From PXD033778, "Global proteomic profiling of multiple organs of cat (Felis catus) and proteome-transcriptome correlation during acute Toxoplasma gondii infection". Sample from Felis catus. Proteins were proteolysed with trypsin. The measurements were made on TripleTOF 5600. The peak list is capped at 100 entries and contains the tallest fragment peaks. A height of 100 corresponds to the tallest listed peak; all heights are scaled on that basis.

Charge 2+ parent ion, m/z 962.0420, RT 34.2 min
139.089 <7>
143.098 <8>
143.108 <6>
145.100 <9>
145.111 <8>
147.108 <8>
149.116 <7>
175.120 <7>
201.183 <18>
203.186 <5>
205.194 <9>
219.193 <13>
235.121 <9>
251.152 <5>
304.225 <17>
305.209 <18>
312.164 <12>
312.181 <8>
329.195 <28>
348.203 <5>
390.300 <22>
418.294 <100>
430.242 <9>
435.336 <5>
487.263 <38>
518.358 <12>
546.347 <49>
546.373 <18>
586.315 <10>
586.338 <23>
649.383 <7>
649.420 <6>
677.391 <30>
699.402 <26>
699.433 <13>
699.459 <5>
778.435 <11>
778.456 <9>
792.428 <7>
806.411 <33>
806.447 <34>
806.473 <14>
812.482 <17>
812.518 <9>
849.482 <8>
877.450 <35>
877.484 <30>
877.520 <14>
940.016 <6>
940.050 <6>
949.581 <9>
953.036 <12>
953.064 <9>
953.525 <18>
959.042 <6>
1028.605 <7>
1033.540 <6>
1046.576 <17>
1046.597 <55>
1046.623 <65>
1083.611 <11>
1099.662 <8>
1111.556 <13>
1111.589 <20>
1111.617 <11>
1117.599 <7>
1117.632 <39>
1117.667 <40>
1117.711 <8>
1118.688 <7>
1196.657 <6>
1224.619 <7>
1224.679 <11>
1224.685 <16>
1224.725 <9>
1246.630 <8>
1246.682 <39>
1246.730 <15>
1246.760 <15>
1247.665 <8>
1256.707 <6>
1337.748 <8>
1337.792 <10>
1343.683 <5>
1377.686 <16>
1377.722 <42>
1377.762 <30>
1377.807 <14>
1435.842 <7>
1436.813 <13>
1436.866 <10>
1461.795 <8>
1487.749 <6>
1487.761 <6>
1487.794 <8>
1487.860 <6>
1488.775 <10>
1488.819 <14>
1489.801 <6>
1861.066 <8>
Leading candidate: (itraq8)-LQMEAPHIIVGTPGR
Confidence: 0.99
Lower-ranked matches: none
PTMs: an iTRAQ 8-plex tag on the N-terminus; Monoisotopic mass: 1922.0715 Da; Mass error: -1.0 ppm; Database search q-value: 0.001; Taxon: Felis catus; Neutral mass: 1922.069 Da
Fragment ions: y1+ at 175.120; PH internal at 235.121; HI internal at 251.152; y3-NH3+ at 312.164; y3+ at 329.195; PHI internal at 348.203; a1+ at 390.300; b1+ at 418.294; y4+ at 430.242; y5+ at 487.263; a2+ at 518.358; b2+ at 546.347; y6+ at 586.338; b3+ at 677.391; y7+ at 699.402; b4+ at 806.447; a5+ at 849.482; b5+ at 877.484; precursor-H2O++ at 953.036; precursor-NH3++ at 953.525; y10-H2O+ at 1028.605; y10+ at 1046.623; b7+ at 1111.589; y11+ at 1117.632; b8+ at 1224.679; y12+ at 1246.682; b9+ at 1337.748; y13+ at 1377.722; b10+ at 1436.813; y14-H2O+ at 1487.794; y14-NH3+ at 1488.775